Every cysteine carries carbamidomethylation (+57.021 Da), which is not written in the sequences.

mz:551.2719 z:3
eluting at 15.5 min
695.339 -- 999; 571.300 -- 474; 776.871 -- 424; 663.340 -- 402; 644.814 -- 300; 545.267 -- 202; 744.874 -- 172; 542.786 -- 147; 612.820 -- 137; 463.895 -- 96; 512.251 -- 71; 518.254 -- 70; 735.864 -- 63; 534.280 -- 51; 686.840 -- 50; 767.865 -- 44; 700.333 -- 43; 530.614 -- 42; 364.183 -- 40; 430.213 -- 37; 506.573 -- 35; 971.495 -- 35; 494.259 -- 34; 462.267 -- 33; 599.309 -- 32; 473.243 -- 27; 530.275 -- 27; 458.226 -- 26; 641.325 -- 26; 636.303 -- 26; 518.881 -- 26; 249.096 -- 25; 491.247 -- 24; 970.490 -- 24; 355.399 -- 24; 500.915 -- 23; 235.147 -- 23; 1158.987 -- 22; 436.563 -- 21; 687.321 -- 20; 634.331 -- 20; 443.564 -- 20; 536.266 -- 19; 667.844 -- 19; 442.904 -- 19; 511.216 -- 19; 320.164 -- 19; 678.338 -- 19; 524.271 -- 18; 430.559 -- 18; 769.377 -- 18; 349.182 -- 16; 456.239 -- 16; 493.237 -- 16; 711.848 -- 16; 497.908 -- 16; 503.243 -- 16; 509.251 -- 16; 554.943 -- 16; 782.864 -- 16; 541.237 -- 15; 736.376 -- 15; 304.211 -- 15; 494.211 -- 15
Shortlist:
1. VYTM[Oxidation]GPPRE[Methyl]ELSSR	0.30
2. VYTM[Oxidation]GPPR[Methyl]EELSSR	0.30
3. VYTM[Oxidation]GPPREE[Methyl]LSSR	0.30
Precursor neutral mass: 1650.794 Da
Annotated peaks, assuming the first:
235.15 → a2
349.18 → y3
364.18 → b3
430.21 → y11(3+)
462.27 → y4
463.90 → y12(3+)
494.26 → y8(2+)
511.22 → b4
534.28 → y9-17(2+)
542.79 → y9(2+)
545.27 → parent-18(3+)
571.30 → y10(2+)
612.82 → y11-64(2+)
636.30 → y11-17(2+)
644.81 → y11(2+)
663.34 → y12-64(2+)
686.84 → b12-18(2+)
687.32 → b12-17(2+)
695.34 → y12(2+)
744.87 → y13-64(2+)
767.87 → y13-18(2+)
776.87 → y13(2+)
970.49 → y8-17

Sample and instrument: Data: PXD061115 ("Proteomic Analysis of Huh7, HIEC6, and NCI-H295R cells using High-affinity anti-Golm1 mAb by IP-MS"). This sample is of Homo sapiens origin. Recorded for this sample: strain: HIEC-6; treatment: control IgG pull-down; extract: immunoprecipitation. The digesting enzyme was trypsin. MS instrument: Bruker Daltonics timsTOF series.